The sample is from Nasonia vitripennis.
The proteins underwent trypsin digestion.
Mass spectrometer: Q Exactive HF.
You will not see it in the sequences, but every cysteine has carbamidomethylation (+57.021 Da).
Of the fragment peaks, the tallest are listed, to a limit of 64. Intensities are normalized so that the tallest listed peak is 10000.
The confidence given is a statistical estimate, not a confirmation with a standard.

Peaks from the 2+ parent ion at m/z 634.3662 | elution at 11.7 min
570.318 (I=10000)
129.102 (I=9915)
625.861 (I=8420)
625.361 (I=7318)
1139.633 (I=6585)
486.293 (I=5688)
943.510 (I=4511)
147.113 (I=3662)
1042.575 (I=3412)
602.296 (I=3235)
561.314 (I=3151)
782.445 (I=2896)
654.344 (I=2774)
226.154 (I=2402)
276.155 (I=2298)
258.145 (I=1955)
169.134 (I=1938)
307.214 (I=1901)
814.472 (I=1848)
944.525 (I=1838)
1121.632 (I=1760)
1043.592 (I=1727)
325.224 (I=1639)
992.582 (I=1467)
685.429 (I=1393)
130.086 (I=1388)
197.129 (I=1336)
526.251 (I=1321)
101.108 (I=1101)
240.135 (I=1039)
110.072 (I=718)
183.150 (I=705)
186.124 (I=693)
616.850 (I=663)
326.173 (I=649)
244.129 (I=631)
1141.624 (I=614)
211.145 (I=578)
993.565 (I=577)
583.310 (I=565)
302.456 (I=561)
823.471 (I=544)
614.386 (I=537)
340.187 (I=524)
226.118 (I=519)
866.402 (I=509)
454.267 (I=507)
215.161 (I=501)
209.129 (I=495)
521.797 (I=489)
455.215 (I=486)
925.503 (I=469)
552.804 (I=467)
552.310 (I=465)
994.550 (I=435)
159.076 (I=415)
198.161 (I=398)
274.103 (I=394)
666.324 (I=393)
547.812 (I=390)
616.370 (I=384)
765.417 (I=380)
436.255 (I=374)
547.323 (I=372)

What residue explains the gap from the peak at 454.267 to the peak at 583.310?
They sit 129.043 apart, and that matches glutamate (E) (residue mass 129.043).

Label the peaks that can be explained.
{"y1 +K": 147.113, "y2 +E": 276.155, "y4 +PL": 486.293, "y5 +K": 614.386, "y6 +A": 685.429, "y7 +E": 814.472, "y8 +E": 943.510, "y9 +V": 1042.575, "y9++": 521.797, "y10 +P": 1139.633, "y10++": 570.318, "b2 +KP": 226.154, "b3 +V": 325.224, "b4 +E": 454.267, "b5 +E": 583.310, "b6 +A": 654.344, "b7 +K": 782.445, "b9 +PL": 992.582, "b10 +E": 1121.632, "b10++": 561.314, "y1-H2O": 129.102, "y1-NH3": 130.086, "y2-H2O": 258.145, "y8-H2O": 925.503, "b2-NH3": 209.129, "b3-H2O": 307.214, "b4-H2O": 436.255, "b7-NH3": 765.417, "b10-H2O++": 552.310, "b10-NH3++": 552.804, "a1": 101.108, "a2": 198.161, "parent-H2O++": 625.361, "parent-NH3++": 625.861, "int PV-CO": 169.134, "int PL-CO": 183.150, "int PV": 197.129, "int PL": 211.145, "int PVE": 326.173, "int PLE": 340.187, "int PVEE": 455.215, "int PVEEA": 526.251}

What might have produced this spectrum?
KPVEEAKPLEK 99%

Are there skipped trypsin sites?
Missed sites: 0.